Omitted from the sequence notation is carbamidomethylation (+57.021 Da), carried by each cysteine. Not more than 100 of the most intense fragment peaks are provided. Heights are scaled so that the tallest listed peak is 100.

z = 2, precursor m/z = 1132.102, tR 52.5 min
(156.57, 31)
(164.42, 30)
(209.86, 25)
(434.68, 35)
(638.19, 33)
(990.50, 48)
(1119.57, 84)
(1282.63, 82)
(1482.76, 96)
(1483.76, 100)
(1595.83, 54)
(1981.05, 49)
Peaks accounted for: 1119.57 [y(9)], 1282.63 [y(10)], 1482.76 [y(12)], 1483.76 [y(12) isotope], 1595.83 [y(13)]
Possible identities: {"AVLPTWISLYYDDPIQ[Deamidated]IVR": "moderate"}

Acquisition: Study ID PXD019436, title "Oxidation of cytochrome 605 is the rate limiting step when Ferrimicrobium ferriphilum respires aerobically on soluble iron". Sample from Ferrimicrobium acidiphilum DSM 19497. Experimental condition: strain: DSM 19497; material: cells. enzyme=trypsin. The spectra come from Orbitrap Fusion, and fragmentation was by HCD.